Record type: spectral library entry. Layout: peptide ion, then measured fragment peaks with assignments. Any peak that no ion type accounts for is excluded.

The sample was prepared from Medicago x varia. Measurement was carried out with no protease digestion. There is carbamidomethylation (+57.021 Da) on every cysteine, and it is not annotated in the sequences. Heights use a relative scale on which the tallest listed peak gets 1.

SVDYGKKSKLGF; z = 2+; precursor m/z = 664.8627
(136.076 0.248) <immonium Y>
(159.113 1.000) <a2>
(166.086 0.128) <y1>
(171.113 0.046) <internal LG>
(186.124 0.200) <internal GK>
(187.108 0.290) <b2>
(216.134 0.073) <internal KS>
(223.108 0.107) <y2>
(251.103 0.172) <internal DY-CO>
(257.197 0.035) <internal KK>
(279.097 0.039) <internal DY>
(302.135 0.266) <b3>
(344.230 0.072) <internal KKS>
(432.767 0.038) <y8(2+)>
(464.287 0.048) <y4>
(551.321 0.063) <y5>
(679.413 0.092) <y6>
(864.532 0.079) <y8>
(1142.628 0.042) <y10>
ID confidence: 99%

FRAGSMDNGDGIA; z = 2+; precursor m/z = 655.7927
(143.118 0.458) <internal GI-CO>
(171.113 0.121) <internal GI>
(172.071 0.099) <internal NG>
(173.055 0.112) <internal GD>
(203.139 0.109) <y2>
(216.097 0.065) <internal AGS>
(230.077 0.113) <internal DN>
(287.150 0.401) <b2-NH3>
(304.177 0.165) <b2>
(432.236 0.072) <b4>
(468.708 0.064) <b9(2+)>
(491.273 0.089) <a5>
(501.251 0.061) <b5-H2O>
(519.267 0.210) <b5>
(622.314 0.214) <a6>
(650.307 0.216) <b6>
(765.334 0.860) <b7>
(879.376 0.157) <b8>
(908.401 0.085) <a9>
(936.404 0.096) <b9>
(1034.397 0.089) <b10-NH3>
(1051.426 1.000) <b10>
(1080.450 0.330) <a11>
(1108.443 0.881) <b11>
ID confidence: 99%